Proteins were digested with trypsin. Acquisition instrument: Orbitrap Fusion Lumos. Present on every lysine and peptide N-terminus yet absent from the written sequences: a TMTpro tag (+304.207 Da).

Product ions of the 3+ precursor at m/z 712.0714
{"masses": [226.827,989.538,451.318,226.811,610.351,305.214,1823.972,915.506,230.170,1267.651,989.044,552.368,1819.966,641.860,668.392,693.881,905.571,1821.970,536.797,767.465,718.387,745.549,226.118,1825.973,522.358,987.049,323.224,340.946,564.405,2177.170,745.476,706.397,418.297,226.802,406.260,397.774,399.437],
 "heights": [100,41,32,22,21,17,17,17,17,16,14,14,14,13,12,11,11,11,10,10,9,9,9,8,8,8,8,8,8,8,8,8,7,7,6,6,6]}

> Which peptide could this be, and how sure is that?
KGYFDSEFTK, 99%

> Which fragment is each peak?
[(451.318, "y1"), (610.351, "b5 2+"), (305.214, "cleaved tag"), (915.506, "y5"), (552.368, "y2"), (718.387, "b7 2+"), (706.397, "precursor-NH3 3+"), (397.774, "b2 2+")]

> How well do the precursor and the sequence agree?
m/z calculated: 712.0715. Resulting error: -0.2 ppm.